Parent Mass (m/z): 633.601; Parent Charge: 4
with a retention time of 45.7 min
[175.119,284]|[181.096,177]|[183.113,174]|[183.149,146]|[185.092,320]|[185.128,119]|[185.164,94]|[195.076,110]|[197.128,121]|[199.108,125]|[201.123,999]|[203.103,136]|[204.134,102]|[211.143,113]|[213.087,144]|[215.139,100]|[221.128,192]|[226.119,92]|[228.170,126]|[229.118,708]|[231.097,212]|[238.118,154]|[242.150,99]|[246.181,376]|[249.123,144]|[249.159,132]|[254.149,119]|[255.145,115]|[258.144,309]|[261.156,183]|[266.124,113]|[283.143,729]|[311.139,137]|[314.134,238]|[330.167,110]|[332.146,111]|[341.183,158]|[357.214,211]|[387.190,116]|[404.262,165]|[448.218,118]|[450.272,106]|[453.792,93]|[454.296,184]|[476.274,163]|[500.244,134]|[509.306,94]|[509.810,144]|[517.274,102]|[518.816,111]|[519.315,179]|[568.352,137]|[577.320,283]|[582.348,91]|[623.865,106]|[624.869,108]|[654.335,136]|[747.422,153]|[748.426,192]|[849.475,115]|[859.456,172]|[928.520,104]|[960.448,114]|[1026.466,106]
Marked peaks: no assignments
Top hit: no confident match
Precursor neutral mass: 2530.375 Da

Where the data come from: Proteolysis: trypsin. For these spectra the fragmentation method was HCD.